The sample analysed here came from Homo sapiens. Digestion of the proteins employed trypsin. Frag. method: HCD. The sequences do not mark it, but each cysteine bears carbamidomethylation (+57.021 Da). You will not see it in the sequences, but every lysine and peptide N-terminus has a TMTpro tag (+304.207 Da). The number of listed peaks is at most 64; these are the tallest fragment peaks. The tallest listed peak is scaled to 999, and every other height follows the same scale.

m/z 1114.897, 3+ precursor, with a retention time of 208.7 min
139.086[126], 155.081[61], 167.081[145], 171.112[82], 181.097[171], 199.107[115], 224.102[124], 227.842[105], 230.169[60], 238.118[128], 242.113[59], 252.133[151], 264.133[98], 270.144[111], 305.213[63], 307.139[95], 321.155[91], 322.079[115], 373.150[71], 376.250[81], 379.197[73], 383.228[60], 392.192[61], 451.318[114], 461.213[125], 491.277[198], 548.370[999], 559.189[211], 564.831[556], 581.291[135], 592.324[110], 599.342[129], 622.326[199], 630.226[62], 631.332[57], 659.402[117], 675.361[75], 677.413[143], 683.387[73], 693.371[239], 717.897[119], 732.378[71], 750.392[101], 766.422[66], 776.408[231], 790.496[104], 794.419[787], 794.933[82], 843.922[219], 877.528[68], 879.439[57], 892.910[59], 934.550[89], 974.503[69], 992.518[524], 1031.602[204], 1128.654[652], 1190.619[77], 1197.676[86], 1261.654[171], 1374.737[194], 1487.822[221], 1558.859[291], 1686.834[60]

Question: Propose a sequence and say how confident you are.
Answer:
1) ADTTTPTPTAILAPGS[+79.9663]PAS[+79.9663]PPGSLEPK (confidence 0.99)

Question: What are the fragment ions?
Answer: y1+ = 451.318; y2+ = 548.370; y3+ = 677.413; y4+ = 790.496; y5+ = 877.528; y6+ = 934.550; y7+ = 1031.602; y8+ = 1128.654; y8++ = 564.831; y11++ = 732.378; y14++ = 892.910; b1+ = 376.250; b2+ = 491.277; b3+ = 592.324; b4+ = 693.371; b5+ = 794.419; b7+ = 992.518; b9+ = 1190.619; b10+ = 1261.654; b11+ = 1374.737; b12+ = 1487.822; b13+ = 1558.859; y3-H2O+ = 659.402; y9-H3PO4+ = 1197.676; y9-H3PO4++ = 599.342; y11-H3PO4++ = 683.387; y14-H3PO4+ = 1686.834; y14-H3PO4++ = 843.922; y15-H3PO4++ = 879.439; b4-H2O+ = 675.361; b5-H2O+ = 776.408; b7-H2O+ = 974.503; a5+ = 766.422; internal-PG = 155.081; internal-TP-CO = 171.112; internal-TP-H2O = 181.097; internal-TP = 199.107; internal-PGS-H2O = 224.102; internal-PGS = 242.113; internal-PPG = 252.133; internal-PTA = 270.144; internal-PGS[+79.9663] = 322.079; internal-PTAI = 383.228; internal-PPGSLE = 581.291; intact tag = 305.213

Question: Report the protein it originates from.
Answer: Bromodomain-containing protein 2 (BRD2, P25440), residues 283 to 309.

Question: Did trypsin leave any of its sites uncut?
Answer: Missed cleavages: none.